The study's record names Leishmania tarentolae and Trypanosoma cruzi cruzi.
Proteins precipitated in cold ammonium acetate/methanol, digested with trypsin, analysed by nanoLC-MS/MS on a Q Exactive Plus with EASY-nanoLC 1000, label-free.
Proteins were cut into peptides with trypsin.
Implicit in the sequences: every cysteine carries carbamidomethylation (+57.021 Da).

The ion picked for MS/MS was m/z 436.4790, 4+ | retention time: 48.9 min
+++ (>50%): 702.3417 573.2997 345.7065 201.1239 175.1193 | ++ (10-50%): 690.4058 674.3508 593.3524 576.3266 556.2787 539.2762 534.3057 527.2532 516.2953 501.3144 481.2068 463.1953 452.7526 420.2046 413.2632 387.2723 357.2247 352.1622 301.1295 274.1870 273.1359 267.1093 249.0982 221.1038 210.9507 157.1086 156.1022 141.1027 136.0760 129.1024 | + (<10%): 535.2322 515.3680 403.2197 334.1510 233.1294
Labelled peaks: y1+ +R at 175.12 | y4+ +YVR at 593.35 | y5+ +P at 690.41 | y5++ at 345.71 | y6++ +D at 403.22 | y7++ +V at 452.75 | b3+ +RTV at 357.22 | b5+ +TD at 573.30 | b6+ +E at 702.34 | b7++ +H at 420.20 | b9++ +VD at 527.25 | y1-H2O+ at 157.11 | y3-NH3+ at 413.26 | y4-NH3+ at 576.33 | b5-NH3+ at 556.28 | a6+ at 674.35 | internal-TV at 201.12 | internal-EH-H2O at 249.10 | internal-EH at 267.11 | internal-HVD at 352.16 | internal-DEHV at 481.21 | internal-PYVR at 516.30 | Imm-Y at 136.08
Match: RTVTDEHVDPYVRR
Match confidence: almost certain, 99%
Modifications: none
Formula: C74H119N25O24
Theoretical neutral mass: 1741.8860 Da
Precursor error: +0.5 ppm
Source protein: Uncharacterized protein (LtaPh_2719700, A0A640KKQ5)
Order not fixed by the main ion series: R1-V3, T4-D5, Y11-R13